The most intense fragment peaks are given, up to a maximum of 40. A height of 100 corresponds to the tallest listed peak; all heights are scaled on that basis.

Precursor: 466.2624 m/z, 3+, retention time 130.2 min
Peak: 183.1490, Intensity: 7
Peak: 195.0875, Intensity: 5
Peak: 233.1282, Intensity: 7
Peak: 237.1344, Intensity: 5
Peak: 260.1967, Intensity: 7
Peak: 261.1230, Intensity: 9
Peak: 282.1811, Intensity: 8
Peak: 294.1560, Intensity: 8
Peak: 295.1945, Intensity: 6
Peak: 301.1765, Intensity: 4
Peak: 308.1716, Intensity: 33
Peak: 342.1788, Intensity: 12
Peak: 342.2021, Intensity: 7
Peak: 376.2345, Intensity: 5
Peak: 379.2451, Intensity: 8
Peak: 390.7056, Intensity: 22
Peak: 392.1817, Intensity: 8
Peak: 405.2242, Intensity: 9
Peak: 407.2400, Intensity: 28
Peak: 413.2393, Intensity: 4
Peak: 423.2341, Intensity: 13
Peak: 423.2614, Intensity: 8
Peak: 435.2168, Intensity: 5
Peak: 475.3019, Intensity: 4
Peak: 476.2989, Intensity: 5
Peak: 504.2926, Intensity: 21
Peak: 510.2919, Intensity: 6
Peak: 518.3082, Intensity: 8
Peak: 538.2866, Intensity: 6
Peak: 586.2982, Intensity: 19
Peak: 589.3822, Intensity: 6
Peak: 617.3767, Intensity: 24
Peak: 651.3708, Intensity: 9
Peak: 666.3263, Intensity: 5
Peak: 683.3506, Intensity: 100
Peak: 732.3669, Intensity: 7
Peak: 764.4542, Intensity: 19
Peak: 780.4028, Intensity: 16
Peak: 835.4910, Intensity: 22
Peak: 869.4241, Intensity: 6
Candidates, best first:
- IGHVPLPPYFTR (0.99)
Mods: none; Chemical formula: C68H101N17O15; Error: -0.7 ppm; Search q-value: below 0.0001; Protein match: S-adenosylmethionine:tRNA ribosyltransferase-isomerase (queA-2, Q8KCU4); Measured neutral mass: 1395.765 Da
Identified fragments:
Peak: 183.1490, Intensity: 7 [?]
Peak: 195.0875, Intensity: 5 [internal GH]
Peak: 233.1282, Intensity: 7 [internal PY-CO]
Peak: 237.1344, Intensity: 5 [internal HV]
Peak: 260.1967, Intensity: 7 [?]
Peak: 261.1230, Intensity: 9 [internal PY]
Peak: 282.1811, Intensity: 8 [?]
Peak: 294.1560, Intensity: 8 [internal GHV]
Peak: 295.1945, Intensity: 6 [?]
Peak: 301.1765, Intensity: 4 [?]
Peak: 308.1716, Intensity: 33 [b3]
Peak: 342.1788, Intensity: 12 [y5++]
Peak: 342.2021, Intensity: 7 [?]
Peak: 376.2345, Intensity: 5 [?]
Peak: 379.2451, Intensity: 8 [a4]
Peak: 390.7056, Intensity: 22 [y6++]
Peak: 392.1817, Intensity: 8 [?]
Peak: 405.2242, Intensity: 9 [y3-H2O]
Peak: 407.2400, Intensity: 28 [b4]
Peak: 413.2393, Intensity: 4 [?]
Peak: 423.2341, Intensity: 13 [y3]
Peak: 423.2614, Intensity: 8 [?]
Peak: 435.2168, Intensity: 5 [?]
Peak: 475.3019, Intensity: 4 [?]
Peak: 476.2989, Intensity: 5 [a5]
Peak: 504.2926, Intensity: 21 [b5]
Peak: 510.2919, Intensity: 6 [?]
Peak: 518.3082, Intensity: 8 [?]
Peak: 538.2866, Intensity: 6 [?]
Peak: 586.2982, Intensity: 19 [y4]
Peak: 589.3822, Intensity: 6 [a6]
Peak: 617.3767, Intensity: 24 [b6]
Peak: 651.3708, Intensity: 9 [?]
Peak: 666.3263, Intensity: 5 [y5-NH3]
Peak: 683.3506, Intensity: 100 [y5]
Peak: 732.3669, Intensity: 7 [?]
Peak: 764.4542, Intensity: 19 [?]
Peak: 780.4028, Intensity: 16 [y6]
Peak: 835.4910, Intensity: 22 [?]
Peak: 869.4241, Intensity: 6 [?]

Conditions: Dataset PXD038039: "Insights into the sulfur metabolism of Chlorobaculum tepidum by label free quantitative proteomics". Taxonomy: Chlorobaculum tepidum TLS. Recorded for this sample: material: whole cell lysate; time: 20 hours post incubation. For digestion, trypsin was used. Fragmentation used: HCD.